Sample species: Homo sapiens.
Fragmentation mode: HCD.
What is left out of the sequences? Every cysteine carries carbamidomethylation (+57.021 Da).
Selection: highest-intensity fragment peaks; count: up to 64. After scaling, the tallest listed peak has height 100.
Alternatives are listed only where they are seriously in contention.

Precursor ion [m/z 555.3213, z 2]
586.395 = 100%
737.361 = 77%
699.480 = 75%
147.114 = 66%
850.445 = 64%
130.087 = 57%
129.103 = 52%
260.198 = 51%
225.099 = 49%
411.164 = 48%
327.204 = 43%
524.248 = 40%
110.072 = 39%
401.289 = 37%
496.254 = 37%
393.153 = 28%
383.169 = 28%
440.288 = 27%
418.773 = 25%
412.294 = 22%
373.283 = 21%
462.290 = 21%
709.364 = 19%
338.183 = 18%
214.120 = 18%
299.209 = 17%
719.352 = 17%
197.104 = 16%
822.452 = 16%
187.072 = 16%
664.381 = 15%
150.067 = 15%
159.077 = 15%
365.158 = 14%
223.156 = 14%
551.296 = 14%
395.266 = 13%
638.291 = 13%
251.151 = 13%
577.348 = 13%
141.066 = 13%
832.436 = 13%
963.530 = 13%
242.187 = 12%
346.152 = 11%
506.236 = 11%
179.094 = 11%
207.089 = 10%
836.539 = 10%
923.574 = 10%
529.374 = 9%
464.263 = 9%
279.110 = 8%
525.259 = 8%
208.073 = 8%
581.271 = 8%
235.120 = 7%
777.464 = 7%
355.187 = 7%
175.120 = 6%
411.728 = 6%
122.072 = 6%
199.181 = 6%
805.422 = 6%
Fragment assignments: 147.114: y1 +K, 260.198: y2 +L, 373.283: y3 +L, 529.374: y5 +GV, 586.395: y6 +G, 699.480: y7 +I, 836.539: y8 +H, 418.773: y8++, 923.574: y9 +S, 462.290: y9++, 187.072: b2 +GE, 411.164: b4 +SH, 524.248: b5 +I, 581.271: b6 +G, 638.291: b7 +G, 737.361: b8 +V, 850.445: b9 +L, 963.530: b10 +L, 129.103: y1-H2O, 130.087: y1-NH3, 242.187: y2-H2O, 393.153: b4-H2O, 506.236: b5-H2O, 719.352: b8-H2O, 832.436: b9-H2O, 159.077: a2, 383.169: a4, 496.254: a5, 709.364: a8, 822.452: a9, 197.104: internal SH-CO, 207.089: internal SH-H2O, 214.120: internal GGV, 223.156: internal HI-CO, 225.099: internal SH, 251.151: internal HI, 327.204: internal IGGV, 338.183: internal SHI, 110.072: imm H
Match: GESHIGGVLLK 99%
Modifications: none | Formula: C49H84N14O15 | Monoisotopic mass: 1108.6241 Da | Mass error: +3.6 ppm | Cleavages seen: 9 of 10 | Source protein: Fermitin family homolog 3 (FERMT3, Q86UX7) | Location: 38-48 | Organism: Homo sapiens | Residues whose order the peaks leave open: G1-E2